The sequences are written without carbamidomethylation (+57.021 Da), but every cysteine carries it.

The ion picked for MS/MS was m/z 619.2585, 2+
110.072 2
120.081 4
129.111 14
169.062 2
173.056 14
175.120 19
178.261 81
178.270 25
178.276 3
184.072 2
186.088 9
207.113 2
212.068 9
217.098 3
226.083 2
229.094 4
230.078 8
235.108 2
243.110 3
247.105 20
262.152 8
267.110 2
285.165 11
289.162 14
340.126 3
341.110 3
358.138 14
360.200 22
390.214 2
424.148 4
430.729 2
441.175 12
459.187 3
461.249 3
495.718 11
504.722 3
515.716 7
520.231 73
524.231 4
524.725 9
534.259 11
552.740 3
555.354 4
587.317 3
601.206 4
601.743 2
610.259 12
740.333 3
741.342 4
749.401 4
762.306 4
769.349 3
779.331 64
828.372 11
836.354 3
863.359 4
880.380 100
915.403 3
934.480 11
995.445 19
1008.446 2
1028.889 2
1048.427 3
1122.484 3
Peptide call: N(deam)GGQTCVCANR [confident, 99%]
Formula: C45H76N18O19S2; Calculated mass: 1236.4976 Da; Matched intensity: 60%; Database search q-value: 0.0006; Taxon: Rhizobium etli; Neutral mass: 1236.502 Da; Residues whose order the peaks leave open: C6-V7
Ion assignments: 173.06 -> b2, 175.12 -> y1, 186.09 -> internal GQ, 212.07 -> b3-H2O, 230.08 -> b3, 243.11 -> internal GGQ, 289.16 -> y2, 340.13 -> b4-H2O, 341.11 -> b4-NH3, 358.14 -> b4, 360.20 -> y3, 441.18 -> b5-H2O, 459.19 -> b5, 495.72 -> y8-H2O++, 504.72 -> y8++, 520.23 -> y4, 524.23 -> y9-H2O++, 524.73 -> y9-NH3++, 552.74 -> y10-H2O++, 601.21 -> b6-H2O, 610.26 -> precursor-H2O++, 762.31 -> y6-NH3, 779.33 -> y6, 863.36 -> y7-NH3, 880.38 -> y7, 1008.45 -> y8, 1048.43 -> y9-NH3, 1122.48 -> y10

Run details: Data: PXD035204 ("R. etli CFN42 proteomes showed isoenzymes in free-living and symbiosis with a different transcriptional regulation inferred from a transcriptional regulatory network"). In terms of species, the sample is from Rhizobium etli CFN 42. The sample: strain: CFN42; material: bacteroids from root nodules; setting: symbiosis with Phaseolus vulgaris; time: 18 days post-inoculation. Protein digestion was performed with trypsin. Acquisition: HCD on LTQ.